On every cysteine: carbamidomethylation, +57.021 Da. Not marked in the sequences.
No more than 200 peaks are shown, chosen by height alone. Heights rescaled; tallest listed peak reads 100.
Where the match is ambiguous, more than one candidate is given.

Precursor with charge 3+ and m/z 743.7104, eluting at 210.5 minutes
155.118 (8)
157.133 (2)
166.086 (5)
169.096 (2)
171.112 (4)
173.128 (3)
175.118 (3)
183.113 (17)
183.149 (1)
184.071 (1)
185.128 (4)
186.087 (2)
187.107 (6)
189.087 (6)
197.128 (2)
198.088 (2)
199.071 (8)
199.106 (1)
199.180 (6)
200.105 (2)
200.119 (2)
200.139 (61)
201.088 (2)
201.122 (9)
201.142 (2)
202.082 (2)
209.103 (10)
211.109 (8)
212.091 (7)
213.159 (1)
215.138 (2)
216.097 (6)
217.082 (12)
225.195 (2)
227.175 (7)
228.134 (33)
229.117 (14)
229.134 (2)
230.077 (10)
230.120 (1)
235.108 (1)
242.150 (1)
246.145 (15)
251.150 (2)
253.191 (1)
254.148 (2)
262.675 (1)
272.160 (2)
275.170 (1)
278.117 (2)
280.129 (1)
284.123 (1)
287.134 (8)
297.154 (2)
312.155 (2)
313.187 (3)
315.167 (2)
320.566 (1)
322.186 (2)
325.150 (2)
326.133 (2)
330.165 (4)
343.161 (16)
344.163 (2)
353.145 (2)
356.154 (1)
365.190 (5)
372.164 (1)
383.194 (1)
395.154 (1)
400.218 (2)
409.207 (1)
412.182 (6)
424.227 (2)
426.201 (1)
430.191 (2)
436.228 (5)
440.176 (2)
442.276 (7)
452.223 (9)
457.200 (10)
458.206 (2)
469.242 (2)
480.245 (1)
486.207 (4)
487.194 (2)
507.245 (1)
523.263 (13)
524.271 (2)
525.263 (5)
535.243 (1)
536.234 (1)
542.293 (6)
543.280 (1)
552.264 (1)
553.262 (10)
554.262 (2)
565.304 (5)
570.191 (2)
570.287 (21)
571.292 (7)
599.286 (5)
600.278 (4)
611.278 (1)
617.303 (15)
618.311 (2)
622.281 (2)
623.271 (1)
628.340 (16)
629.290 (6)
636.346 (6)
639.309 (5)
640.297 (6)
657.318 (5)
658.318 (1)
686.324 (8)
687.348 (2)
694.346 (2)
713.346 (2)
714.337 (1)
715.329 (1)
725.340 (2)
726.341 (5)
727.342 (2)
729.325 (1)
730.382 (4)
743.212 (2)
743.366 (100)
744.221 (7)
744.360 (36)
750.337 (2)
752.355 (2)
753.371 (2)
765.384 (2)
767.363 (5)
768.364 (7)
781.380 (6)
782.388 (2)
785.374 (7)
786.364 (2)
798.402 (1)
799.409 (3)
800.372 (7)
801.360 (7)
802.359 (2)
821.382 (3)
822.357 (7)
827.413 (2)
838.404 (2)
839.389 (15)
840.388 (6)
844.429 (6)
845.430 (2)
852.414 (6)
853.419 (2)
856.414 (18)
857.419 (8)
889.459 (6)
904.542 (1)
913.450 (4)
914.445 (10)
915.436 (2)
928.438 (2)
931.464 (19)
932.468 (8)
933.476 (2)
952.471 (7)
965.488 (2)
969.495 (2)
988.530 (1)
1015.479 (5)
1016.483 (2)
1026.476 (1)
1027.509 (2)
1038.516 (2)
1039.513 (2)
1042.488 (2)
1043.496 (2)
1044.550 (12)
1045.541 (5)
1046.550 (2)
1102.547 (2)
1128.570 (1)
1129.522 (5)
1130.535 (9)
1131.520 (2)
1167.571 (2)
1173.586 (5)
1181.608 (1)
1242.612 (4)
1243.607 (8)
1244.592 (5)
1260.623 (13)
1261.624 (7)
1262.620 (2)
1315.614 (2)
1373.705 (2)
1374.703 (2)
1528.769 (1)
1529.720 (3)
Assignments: 157.133 int. AL-CO, 173.128 int. LS-CO, 183.113 int. LS-H2O, 184.071 int. SN-H2O, 185.128 int. AL, 189.087 int. SE-CO, 198.088 int. SQ-H2O, 199.071 int. SE-H2O, 200.105 int. QA, 200.139 a(2), 201.122 int. LS, 201.142 a(2) 13C, 202.082 int. SN, 209.103 int. HA, 211.109 b(2)-NH3, 216.097 int. SQ, 217.082 int. SE, 228.134 b(2), 229.117 y(2)-NH3, 230.077 int. DN, 230.120 y(2)-NH3 13C, 235.108 int. AY, 246.145 y(2), 251.150 int. LH, 254.148 int. ALS-H2O, 272.160 int. ALS, 287.134 int. SQA, 312.155 int. LSE-H2O, 313.187 int. QAL, 315.167 a(3), 322.186 int. LHA, 325.150 b(3)-H2O, 326.133 b(3)-NH3, 330.165 int. LSE, 343.161 b(3), 344.163 b(3) 13C, 365.190 int. NLH, 372.164 int. HAY, 400.218 int. LSQA, 409.207 y(3), 430.191 int. DNLS, 436.228 int. NLHA, 440.176 b(4)-NH3, 452.223 int. SNLH, 457.200 b(4), 458.206 b(4) 13C, 480.245 y(4), 486.207 int. HAYN, 542.293 a(5), 553.262 b(5)-NH3, 554.262 b(5)-NH3 13C, 570.287 b(5), 571.292 b(5) 13C, 600.278 y(5)-NH3, 617.303 y(5), 618.311 y(5) 13C, 639.309 b(6)-H2O, 640.297 b(6)-NH3, 657.318 b(6), 658.318 b(6) 13C, 687.348 y(12)(2+), 730.382 y(6), 767.363 b(7)-H2O, 768.364 b(7)-NH3, 785.374 b(7), 827.413 y(7)-NH3, 838.404 b(8)-H2O, 839.389 b(8)-NH3, 840.388 b(8)-NH3 13C, 844.429 y(7), 845.430 y(7) 13C, 856.414 b(8), 857.419 b(8) 13C, 913.450 y(8)-H2O, 914.445 y(8)-NH3, 931.464 y(8), 932.468 y(8) 13C, 933.476 y(8) 13C2, 952.471 b(9)-NH3, 969.495 b(9), 1027.509 y(9)-NH3, 1038.516 b(10)-H2O, 1039.513 b(10)-NH3, 1044.550 y(9), 1167.571 b(11)-H2O, 1173.586 y(10), 1242.612 y(11)-H2O, 1243.607 y(11)-NH3, 1260.623 y(11), 1261.624 y(11) 13C, 1262.620 y(11) 13C2, 1373.705 y(12), 1374.703 y(12) 13C
Best candidate: NLDNLSQALSELSNLHAYNL
Chance of being right: 0.99
Runners-up: nothing close
Modifications: none
Formula: C96H153N27O34
Calculated monoisotopic mass: 2228.1073 Da
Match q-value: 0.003
Source protein: Hemoglobin alpha, subunit D (HBAD, A0A674HCY7)
Species: Taeniopygia guttata
Measured neutral mass: 2228.109 Da
Termini: one end was not made by the enzyme

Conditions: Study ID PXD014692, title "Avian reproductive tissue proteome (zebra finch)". The biological source of the sample is Taeniopygia guttata. Experimental condition: run type: fraction series; extract: RIPA buffer protein extract, SDS-PAGE in-gel tryptic digest. Proteins were cut into peptides with trypsin. Peptides were fragmented with HCD and the spectra were recorded on Q Exactive.